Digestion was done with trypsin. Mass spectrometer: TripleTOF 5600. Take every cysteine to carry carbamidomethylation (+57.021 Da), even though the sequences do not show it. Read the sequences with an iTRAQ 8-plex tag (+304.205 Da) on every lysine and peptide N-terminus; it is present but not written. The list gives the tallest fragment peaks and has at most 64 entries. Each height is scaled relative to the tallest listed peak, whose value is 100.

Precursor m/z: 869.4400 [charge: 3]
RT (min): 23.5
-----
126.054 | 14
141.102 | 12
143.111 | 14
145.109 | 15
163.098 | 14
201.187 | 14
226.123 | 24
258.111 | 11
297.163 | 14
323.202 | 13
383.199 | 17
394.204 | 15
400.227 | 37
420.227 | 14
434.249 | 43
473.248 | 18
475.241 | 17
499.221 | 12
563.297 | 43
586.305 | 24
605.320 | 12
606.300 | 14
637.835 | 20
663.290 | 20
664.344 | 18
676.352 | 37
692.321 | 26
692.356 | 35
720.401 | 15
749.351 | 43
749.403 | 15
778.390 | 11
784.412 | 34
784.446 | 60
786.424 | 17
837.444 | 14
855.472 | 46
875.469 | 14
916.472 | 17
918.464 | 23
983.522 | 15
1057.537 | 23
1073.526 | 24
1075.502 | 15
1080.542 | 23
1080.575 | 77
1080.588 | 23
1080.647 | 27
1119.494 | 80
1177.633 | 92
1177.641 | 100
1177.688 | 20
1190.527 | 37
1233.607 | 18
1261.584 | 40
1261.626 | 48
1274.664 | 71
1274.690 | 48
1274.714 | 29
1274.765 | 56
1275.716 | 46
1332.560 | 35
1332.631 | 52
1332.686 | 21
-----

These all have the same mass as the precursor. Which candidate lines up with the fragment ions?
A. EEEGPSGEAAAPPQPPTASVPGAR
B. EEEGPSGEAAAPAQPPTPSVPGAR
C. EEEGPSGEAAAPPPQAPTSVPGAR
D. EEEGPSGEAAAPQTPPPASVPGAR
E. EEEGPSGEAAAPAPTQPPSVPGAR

Final answer: C, EEEGPSGEAAAPPPQAPTSVPGAR. A count of matched b and y ions gives 14 for A, 13 for B, 16 for C, 12 for D and 12 for E.

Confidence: 0.99
Marked peaks: {"y4": 400.227, "y8": 784.446, "y9": 855.472, "y10": 983.522, "y11": 1080.575, "y12": 1177.633, "y13": 1274.690, "y13++": 637.835, "y18++": 837.444, "b1": 434.249, "b2": 563.297, "b4": 749.351, "b8": 1119.494, "b9": 1190.527, "b10": 1261.584, "b11": 1332.631, "y4-NH3": 383.199, "a3": 664.344}